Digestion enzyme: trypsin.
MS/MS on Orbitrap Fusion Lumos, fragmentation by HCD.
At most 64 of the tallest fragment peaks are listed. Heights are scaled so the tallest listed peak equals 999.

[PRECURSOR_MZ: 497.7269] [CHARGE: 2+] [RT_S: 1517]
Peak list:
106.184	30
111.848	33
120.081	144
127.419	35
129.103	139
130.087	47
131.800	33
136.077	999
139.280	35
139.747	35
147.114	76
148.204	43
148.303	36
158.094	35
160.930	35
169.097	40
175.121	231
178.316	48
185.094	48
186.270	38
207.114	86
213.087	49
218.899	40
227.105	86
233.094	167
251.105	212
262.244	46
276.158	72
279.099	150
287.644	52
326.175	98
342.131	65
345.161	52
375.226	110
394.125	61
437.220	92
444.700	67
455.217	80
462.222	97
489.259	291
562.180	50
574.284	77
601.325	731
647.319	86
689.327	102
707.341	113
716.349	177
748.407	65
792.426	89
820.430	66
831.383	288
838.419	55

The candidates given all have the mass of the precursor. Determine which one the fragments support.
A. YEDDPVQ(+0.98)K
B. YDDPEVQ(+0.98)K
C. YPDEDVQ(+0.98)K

Chosen: B (YDDPEVQ(+0.98)K). b and y ions that find a matching peak: 4 for A, 8 for B and 4 for C.

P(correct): 0.99
Fragment matches: 147.114 is y1+, 276.158 is y2+, 375.226 is y3+, 601.325 is y5+, 716.349 is y6+, 831.383 is y7+, 279.099 is b2+, 394.125 is b3+, 129.103 is y1-H2O+, 130.087 is y1-NH3+, 251.105 is a2+, 185.094 is internal DP-CO, 213.087 is internal DP, 227.105 is internal PE, 326.175 is internal PEV, 342.131 is internal DPE, 455.217 is internal PEVQ(+0.98), 136.077 is immonium Y